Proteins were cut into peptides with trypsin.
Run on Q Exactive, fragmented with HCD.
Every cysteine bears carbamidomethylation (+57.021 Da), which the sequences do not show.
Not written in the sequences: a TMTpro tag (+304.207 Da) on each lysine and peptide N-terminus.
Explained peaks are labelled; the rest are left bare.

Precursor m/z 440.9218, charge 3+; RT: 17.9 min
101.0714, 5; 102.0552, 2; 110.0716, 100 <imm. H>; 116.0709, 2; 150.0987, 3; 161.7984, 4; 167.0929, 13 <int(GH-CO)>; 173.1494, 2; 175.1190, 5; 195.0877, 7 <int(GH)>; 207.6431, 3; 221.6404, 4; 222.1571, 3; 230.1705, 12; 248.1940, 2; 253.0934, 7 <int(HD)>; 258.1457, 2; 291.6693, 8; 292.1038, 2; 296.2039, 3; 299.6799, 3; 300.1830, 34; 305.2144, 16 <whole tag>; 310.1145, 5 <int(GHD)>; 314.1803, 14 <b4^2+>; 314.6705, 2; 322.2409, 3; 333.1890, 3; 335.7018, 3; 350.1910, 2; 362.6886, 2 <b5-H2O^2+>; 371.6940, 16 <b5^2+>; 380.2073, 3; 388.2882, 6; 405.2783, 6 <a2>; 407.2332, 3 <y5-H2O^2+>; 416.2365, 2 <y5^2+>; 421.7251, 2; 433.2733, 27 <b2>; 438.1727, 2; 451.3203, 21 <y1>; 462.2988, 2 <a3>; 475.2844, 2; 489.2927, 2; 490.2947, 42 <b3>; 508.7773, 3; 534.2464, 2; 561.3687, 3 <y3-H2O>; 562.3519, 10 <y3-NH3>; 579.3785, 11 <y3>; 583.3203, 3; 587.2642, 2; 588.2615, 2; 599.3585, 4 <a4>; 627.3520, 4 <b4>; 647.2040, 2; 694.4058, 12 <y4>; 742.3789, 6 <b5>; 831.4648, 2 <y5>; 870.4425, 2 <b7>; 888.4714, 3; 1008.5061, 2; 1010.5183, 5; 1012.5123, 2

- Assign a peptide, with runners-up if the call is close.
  {"AGGHDAGK": "95%"}

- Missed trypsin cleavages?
  It has none.

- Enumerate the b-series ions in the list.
  b2, b3, b4, b5 and b7.

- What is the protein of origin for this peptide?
  Ribosomal protein S6 kinase alpha-4 (RPS6KA4, O75676), residues 53 to 60.